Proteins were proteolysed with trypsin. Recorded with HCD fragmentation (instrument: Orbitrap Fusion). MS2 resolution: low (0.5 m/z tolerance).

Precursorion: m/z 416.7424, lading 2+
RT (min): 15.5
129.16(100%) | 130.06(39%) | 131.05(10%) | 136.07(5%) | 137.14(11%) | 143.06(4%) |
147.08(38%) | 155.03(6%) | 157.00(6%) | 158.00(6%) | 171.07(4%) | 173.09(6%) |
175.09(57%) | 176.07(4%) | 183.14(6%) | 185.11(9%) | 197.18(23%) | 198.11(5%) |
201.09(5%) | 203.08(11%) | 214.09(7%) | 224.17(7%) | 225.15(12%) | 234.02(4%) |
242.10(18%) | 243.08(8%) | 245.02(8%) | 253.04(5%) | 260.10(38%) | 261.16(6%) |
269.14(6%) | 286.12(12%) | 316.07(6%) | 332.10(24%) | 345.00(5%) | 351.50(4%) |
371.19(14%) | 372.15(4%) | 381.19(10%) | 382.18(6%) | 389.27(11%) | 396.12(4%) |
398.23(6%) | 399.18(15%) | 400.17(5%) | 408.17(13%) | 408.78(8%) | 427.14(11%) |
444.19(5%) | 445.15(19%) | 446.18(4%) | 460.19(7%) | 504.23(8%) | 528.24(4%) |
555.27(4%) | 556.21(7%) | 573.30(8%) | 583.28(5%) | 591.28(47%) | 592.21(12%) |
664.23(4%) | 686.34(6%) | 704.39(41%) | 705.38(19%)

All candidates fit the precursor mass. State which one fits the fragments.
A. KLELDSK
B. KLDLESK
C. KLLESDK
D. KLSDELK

Candidate D: KLSDELK.

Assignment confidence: 99%
Assigned peaks:
y1-H2O 129.16
y1 147.08
b2-H2O 224.17
b2-NH3 225.15
b2 242.10
y2 260.10
y3-H2O 371.19
y3 389.27
b4-NH3 427.14
b4 444.19
y4 504.23
b5-H2O 555.27
b5-NH3 556.21
b5 573.30
y5 591.28
y5 M+1 592.21
y6 704.39
y6 M+1 705.38